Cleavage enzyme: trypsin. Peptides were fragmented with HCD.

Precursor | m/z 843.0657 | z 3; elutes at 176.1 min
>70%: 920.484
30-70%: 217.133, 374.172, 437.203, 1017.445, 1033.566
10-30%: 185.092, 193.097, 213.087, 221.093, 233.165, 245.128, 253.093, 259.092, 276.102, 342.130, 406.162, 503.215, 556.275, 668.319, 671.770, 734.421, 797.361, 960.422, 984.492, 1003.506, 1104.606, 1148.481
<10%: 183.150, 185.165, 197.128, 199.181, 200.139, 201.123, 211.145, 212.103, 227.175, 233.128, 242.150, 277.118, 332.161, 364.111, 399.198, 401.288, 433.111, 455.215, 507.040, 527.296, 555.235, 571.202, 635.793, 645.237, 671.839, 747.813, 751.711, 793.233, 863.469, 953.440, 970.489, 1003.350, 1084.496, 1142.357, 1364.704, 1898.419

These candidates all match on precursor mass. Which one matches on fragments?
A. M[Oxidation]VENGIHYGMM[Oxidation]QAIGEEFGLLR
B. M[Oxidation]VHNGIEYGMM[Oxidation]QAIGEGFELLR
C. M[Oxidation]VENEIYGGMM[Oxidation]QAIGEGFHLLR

Choose B, M[Oxidation]VHNGIEYGMM[Oxidation]QAIGEGFELLR. The number of matched b and y ions is 11 for A, 13 for B and 1 for C.

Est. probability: 0.95
Identified fragments: 401.288: y3+, 734.421: y6+, 863.469: y7+, 920.484: y8+, 1033.566: y9+, 1104.606: y10+, 555.235: b5+, 668.319: b6+, 797.361: b7+, 960.422: b8+, 1017.445: b9+, 1148.481: b10+, 747.813: b13++, 1084.496: b10-CH4SO+, 242.150: internal AIG